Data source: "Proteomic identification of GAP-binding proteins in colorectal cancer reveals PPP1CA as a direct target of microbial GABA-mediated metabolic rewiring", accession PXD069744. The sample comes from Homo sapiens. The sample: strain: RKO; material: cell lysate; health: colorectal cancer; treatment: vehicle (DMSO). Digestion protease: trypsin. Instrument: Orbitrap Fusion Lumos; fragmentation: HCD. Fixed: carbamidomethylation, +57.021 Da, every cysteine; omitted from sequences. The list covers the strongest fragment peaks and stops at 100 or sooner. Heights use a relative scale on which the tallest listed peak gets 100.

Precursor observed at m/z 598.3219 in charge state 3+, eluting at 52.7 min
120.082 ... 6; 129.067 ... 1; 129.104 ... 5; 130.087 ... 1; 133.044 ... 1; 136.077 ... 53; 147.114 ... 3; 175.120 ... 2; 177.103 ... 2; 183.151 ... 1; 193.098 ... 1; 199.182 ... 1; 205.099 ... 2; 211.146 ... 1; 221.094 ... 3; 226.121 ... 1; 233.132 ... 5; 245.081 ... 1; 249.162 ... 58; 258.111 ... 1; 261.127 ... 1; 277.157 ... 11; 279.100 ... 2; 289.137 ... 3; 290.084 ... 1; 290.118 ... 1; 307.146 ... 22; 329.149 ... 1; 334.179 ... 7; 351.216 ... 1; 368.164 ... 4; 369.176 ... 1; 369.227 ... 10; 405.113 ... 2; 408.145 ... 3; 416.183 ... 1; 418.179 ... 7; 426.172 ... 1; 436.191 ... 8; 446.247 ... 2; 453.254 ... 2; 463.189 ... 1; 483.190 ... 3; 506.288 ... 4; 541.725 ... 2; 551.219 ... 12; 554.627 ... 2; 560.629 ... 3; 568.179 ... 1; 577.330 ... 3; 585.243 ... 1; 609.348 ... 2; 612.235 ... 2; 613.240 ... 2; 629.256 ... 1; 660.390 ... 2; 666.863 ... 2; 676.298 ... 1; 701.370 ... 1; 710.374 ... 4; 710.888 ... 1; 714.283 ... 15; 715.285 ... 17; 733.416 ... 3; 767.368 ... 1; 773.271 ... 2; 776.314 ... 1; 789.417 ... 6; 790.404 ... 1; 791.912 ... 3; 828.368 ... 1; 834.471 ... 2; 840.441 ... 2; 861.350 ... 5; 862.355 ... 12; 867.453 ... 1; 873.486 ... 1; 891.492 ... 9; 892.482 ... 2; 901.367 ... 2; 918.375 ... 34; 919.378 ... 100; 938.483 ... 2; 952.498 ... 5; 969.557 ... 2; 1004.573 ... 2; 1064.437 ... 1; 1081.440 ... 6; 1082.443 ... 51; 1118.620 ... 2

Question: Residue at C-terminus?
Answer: Residue: arginine (R).

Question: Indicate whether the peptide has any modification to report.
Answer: No, there is none to report.

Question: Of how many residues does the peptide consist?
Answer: Its length is 17 residues.

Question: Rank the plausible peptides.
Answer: IPYSDVNIGTGVAHPPR
Match probability: 99%
Next best: none in contention

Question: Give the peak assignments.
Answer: 175.120: y1 +R | 369.227: y3 +PP | 506.288: y4 +H | 577.330: y5 +A | 733.416: y7 +GV | 834.471: y8 +T | 891.492: y9 +G | 446.247: y9 2+ | 1004.573: y10 +I | 1118.620: y11 +N | 609.348: y12 2+ +V | 666.863: y13 2+ +D | 710.374: y14 2+ +S | 791.912: y15 2+ +Y | 840.441: y16 2+ +P | 560.629: y16 3+ | 211.146: b2 +IP | 351.216: y3-H2O | 873.486: y9-H2O | 701.370: y14-H2O 2+ | 183.151: a2 | 136.077: immonium Y
Apparently also in the isolation window: IYGFYDECK (2+), giving 147.114: y1 | 277.157: b2 | 307.146: y2 | 334.179: b3 | 436.191: y3 | 551.219: y4 | 714.283: y5 | 861.350: y6 | 918.375: y7 | 1081.440: y8